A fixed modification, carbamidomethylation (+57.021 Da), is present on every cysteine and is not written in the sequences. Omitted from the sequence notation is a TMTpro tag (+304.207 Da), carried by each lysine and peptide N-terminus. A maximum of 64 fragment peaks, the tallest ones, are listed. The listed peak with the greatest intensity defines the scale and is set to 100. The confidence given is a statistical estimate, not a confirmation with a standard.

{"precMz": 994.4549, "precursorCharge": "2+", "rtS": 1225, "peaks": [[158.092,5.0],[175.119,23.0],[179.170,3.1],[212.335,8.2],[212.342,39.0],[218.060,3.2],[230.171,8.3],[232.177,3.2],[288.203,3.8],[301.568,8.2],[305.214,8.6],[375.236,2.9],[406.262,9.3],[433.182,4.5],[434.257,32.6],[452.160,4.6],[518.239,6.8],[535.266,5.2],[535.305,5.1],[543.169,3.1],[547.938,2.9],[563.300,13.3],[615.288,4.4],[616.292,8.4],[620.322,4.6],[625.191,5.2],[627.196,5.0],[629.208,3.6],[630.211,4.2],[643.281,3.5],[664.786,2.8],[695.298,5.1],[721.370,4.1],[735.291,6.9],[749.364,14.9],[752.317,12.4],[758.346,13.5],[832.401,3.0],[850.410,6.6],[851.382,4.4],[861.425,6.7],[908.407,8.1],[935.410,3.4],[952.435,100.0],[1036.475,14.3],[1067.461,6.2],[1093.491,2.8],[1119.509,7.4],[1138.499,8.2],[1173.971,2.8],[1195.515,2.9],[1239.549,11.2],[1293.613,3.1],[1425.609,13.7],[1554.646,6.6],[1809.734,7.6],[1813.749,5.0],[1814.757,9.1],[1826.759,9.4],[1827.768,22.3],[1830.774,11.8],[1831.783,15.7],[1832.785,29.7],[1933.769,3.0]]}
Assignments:
158.092,y1-NH3
175.119,y1
218.060,int(GC)
288.203,y2
305.214,cleaved tag
375.236,y3
406.262,a1
434.257,b1
518.239,y4-NH3
535.266,y4
535.305,a2
563.300,b2
620.322,b3
695.298,y5
721.370,a4
735.291,y6-NH3
749.364,b4
752.317,y6
832.401,b5-H2O
850.410,b5
851.382,y7
935.410,y8-NH3
952.435,y8
1036.475,b7
1067.461,y9
1119.509,b8-H2O
1138.499,y10
1239.549,y11
1293.613,b10
1425.609,y13
1554.646,y14
Suggested sequence: EEGETADTVGCCSLR
Confidence: near certain, 99%
Elemental formula: C72[13C]7H131N21[15N]2O32S2; Monoisotopic mass: 1986.8947 Da; Share of listed intensity explained: 57%; Observed mass: 1986.895 Da; Stretches of unproven order: none

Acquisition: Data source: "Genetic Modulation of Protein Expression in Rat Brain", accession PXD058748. Sample source (organism): Rattus norvegicus. Experimental condition: material: whole brain. Digest: trypsin. Precursors were fragmented using HCD; instrument: Orbitrap Fusion.